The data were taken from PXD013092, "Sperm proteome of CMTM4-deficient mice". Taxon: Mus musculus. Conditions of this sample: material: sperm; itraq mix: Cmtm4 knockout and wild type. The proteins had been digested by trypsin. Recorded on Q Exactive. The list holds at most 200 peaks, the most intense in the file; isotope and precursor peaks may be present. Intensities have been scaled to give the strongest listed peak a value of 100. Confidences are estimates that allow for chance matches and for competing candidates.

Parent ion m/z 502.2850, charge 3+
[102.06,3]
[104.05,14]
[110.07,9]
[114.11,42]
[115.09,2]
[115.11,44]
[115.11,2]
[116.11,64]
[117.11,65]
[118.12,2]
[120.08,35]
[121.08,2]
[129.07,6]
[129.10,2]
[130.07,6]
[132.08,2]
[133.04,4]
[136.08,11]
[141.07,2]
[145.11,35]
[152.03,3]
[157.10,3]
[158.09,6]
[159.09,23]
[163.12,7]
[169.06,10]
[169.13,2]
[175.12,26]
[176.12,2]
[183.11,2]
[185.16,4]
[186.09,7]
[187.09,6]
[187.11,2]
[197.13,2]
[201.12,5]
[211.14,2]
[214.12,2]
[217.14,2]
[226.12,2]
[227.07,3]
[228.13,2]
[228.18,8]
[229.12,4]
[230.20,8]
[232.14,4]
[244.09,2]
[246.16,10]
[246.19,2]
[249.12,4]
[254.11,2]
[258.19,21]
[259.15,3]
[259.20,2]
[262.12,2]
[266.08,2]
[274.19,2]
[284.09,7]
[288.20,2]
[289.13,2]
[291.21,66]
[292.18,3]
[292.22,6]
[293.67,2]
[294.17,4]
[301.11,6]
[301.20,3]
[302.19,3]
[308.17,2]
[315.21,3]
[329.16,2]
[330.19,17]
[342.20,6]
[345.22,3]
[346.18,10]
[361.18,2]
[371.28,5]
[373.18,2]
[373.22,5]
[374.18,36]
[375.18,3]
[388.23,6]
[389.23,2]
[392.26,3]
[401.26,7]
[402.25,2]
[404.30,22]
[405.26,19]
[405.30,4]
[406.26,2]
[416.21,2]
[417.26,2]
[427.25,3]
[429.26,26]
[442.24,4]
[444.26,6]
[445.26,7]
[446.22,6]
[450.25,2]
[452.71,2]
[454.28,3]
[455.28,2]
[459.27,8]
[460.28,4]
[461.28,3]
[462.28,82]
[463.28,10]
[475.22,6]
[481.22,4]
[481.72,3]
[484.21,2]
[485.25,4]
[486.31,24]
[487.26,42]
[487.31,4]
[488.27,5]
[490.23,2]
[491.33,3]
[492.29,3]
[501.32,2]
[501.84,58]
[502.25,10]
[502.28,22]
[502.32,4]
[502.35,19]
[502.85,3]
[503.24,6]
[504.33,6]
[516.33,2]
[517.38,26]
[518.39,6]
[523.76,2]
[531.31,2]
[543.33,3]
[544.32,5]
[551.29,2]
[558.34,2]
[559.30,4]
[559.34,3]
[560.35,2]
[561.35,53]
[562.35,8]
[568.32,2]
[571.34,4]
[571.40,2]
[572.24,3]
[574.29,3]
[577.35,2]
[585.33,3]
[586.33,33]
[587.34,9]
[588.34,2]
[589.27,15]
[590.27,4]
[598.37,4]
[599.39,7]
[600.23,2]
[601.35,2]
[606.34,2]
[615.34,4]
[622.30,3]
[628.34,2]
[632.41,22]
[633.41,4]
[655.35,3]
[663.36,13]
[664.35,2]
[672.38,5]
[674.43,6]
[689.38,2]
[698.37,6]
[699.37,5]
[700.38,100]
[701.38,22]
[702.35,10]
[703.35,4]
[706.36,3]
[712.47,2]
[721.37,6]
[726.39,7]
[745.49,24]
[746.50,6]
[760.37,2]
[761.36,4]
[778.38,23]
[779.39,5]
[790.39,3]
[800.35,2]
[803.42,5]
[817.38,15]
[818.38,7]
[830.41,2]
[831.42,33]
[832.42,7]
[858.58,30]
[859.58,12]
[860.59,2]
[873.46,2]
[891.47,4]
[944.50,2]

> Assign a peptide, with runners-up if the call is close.
- (+144.10)-NDIVNMLVGNK(+144.10) (confidence 99%)

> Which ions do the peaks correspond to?
M immonium (104.05), reporter (114.11), reporter (115.11), reporter (115.11), reporter (116.11), reporter (117.11), reporter isotope (118.12), VG-CO internal (129.10), whole tag (145.11), VG internal (157.10), DI-CO internal (201.12), VN internal (214.12), DI internal (229.12), b1 (259.15), y1-NH3 (274.19), y1 (291.21), y1 isotope (292.22), a2 (346.18), b2 (374.18), b2 isotope (375.18), y2-NH3 (388.23), y2-NH3 isotope (389.23), y2 (405.26), y2 isotope (406.26), y3-NH3 (445.26), a3 (459.27), y3 (462.28), y3 isotope (463.28), b3 (487.26), b3 isotope (488.27), y4-NH3 (544.32), a4 (558.34), y4 (561.35), y4 isotope (562.35), b4-H2O (568.32), b4 (586.33), b4 isotope (587.34), b4 2nd isotope (588.34), y10-NH3^2+ (615.34), a5 (672.38), y5 (674.43), b5 (700.38), b5 isotope (701.38), a6 (803.42), b6 (831.42), b6 isotope (832.42), b7 (944.50)